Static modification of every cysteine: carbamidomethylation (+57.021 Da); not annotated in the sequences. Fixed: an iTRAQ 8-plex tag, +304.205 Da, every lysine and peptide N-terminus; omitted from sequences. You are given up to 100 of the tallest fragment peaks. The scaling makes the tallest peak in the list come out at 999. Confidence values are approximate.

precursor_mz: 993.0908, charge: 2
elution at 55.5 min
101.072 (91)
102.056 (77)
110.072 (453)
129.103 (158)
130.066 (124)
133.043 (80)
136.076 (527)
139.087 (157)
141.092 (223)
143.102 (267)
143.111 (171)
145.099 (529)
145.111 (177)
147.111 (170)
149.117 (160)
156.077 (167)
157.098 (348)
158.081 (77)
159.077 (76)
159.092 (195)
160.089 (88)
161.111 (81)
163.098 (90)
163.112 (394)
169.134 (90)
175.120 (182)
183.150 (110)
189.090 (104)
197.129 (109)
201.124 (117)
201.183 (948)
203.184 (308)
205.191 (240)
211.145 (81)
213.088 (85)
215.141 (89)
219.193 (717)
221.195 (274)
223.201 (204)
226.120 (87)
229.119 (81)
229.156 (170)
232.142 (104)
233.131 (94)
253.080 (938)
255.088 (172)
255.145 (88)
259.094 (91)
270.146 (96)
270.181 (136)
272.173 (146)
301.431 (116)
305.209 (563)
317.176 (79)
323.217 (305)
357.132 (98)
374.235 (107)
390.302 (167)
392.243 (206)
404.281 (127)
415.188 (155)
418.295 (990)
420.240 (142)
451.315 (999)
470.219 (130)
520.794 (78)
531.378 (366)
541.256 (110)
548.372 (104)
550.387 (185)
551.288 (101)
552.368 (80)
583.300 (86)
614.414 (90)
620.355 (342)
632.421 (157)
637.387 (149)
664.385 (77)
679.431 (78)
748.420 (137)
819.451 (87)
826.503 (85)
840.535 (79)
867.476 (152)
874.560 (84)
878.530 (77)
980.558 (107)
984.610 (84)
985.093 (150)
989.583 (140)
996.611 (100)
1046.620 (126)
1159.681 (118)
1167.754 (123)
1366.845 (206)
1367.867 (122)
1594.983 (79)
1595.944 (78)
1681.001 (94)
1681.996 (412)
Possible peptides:
* ILTIEDGIFEVK, 0.99
Modifications: only the fixed ones | Chemical formula: C78[13C]14H153N19[15N]2O26 | Monoisotopic mass: 1984.1706 Da | Precursor mass error: -1.8 ppm | Share of listed intensity explained: 19% | Cleavages seen: 10 of 11 | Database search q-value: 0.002 | Measured neutral mass: 1984.167 Da | Specificity: one end was not made by the enzyme
Assigned peaks:
451.315  y1
418.295  b1
531.378  b2
550.387  y2
390.302  a1
632.421  b3
989.583  b6
1046.620  b7
1159.681  b8
996.611  y6
614.414  b3-H2O
826.503  y4
874.560  b5
679.431  y3
102.056  imm E

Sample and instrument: Species sampled: Penaeus vannamei. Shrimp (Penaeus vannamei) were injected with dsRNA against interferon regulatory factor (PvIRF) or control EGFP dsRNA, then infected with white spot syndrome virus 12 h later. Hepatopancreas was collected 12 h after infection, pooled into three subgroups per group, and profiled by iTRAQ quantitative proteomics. Conditions of this sample: material: hepatopancreas; treatment: white spot syndrome virus infection; time: 12 h post infection. The sample was digested using trypsin. The instrument used was Q Exactive HF.